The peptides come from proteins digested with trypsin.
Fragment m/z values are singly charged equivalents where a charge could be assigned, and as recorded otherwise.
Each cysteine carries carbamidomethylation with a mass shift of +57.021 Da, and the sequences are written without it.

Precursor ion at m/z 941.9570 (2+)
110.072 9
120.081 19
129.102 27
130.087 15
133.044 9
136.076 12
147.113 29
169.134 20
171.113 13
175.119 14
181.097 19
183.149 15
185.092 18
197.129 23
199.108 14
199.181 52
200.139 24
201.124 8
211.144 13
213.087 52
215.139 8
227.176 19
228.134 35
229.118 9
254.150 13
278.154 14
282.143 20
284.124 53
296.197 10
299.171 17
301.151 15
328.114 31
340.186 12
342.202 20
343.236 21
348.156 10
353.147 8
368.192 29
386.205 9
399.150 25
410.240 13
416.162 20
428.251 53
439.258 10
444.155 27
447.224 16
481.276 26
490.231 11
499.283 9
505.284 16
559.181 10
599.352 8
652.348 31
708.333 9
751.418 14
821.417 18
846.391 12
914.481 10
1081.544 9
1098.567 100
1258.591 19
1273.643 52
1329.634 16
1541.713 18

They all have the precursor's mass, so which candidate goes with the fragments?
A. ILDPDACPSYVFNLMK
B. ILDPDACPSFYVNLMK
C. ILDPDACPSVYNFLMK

A = ILDPDACPSYVFNLMK.

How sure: 99%
Peaks accounted for:
immonium F	120.081
y1-H2O	129.102
y1-NH3	130.087
immonium C(cam)	133.044
immonium Y	136.076
y1	147.113
a2	199.181
b2	227.176
y2	278.154
int PDA	284.124
int DPD	328.114
b3	342.202
int PSY	348.156
int DPDA	399.150
int ACPS	416.162
b4	439.258
int PDAC	444.155
int PSYV	447.224
y4	505.284
y5	652.348
int PSYVFN	708.333
y6	751.418
y7	914.481
y9-NH3	1081.544
y9	1098.567
y10	1258.591
y11	1329.634
y13	1541.713